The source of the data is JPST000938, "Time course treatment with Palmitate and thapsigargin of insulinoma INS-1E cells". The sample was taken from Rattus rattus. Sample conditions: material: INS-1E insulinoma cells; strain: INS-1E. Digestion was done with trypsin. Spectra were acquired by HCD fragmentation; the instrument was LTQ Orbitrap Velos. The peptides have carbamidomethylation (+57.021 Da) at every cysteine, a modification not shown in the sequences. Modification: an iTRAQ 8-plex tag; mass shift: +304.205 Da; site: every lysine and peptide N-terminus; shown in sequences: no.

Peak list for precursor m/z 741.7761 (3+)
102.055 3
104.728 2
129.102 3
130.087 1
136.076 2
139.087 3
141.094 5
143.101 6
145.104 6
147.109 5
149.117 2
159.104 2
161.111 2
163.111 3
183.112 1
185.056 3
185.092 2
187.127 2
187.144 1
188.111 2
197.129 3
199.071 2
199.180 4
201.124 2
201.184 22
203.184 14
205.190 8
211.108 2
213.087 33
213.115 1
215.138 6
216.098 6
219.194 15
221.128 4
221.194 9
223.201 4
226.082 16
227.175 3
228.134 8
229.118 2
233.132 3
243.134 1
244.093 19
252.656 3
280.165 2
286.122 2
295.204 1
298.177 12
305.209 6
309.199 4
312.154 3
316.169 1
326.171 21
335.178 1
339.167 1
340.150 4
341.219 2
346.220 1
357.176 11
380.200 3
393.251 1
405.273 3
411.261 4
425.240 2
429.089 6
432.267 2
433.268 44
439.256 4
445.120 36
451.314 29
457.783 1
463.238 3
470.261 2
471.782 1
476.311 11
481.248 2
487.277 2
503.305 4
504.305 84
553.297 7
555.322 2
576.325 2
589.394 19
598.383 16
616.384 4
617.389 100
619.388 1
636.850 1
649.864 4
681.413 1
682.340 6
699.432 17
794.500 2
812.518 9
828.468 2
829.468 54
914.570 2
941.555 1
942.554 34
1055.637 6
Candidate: QAIPDIINEILTFK, 99%
Modified residues: only the fixed ones | Molecular formula: C89[13C]14H171N23[15N]2O28 | Calculated monoisotopic mass: 2222.3136 Da | Explained intensity: 71% | Bonds covered: 10 of 13 | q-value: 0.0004 | Protein match: Mitogen-activated protein kinase kinase kinase 4 (Map3k4, A0A8I5ZUS1) | Location: 282-295 | Precursor neutral mass: 2222.306 Da
Assignments:
immonium E: 102.055
int. PD-CO: 185.092
int. LT-CO: 187.144
int. LT-H2O: 197.129
int. II-CO: 199.180
int. DI-CO: 201.124
int. PD: 213.087
int. LT: 215.138
int. NE-CO: 216.098
int. NE-H2O: 226.082
int. II: 227.175
int. IN: 228.134
int. DI: 229.118
int. EI: 243.134
int. NE: 244.093
cleaved tag: 305.209
int. IPD: 326.171
int. INE-H2O: 339.167
int. IIN: 341.219
int. INE: 357.176
a1+: 405.273
b1+: 433.268
int. IPDI: 439.256
y1+: 451.314
int. IINE: 470.261
a2+: 476.311
b2-NH3+: 487.277
b2+: 504.305
int. PDIIN: 553.297
y7-NH3++: 576.325
a3+: 589.394
y2+: 598.383
b3+: 617.389
y3-H2O+: 681.413
int. PDIINE: 682.340
y3+: 699.432
y4-H2O+: 794.500
y4+: 812.518
b5+: 829.468
b6+: 942.554
b7+: 1055.637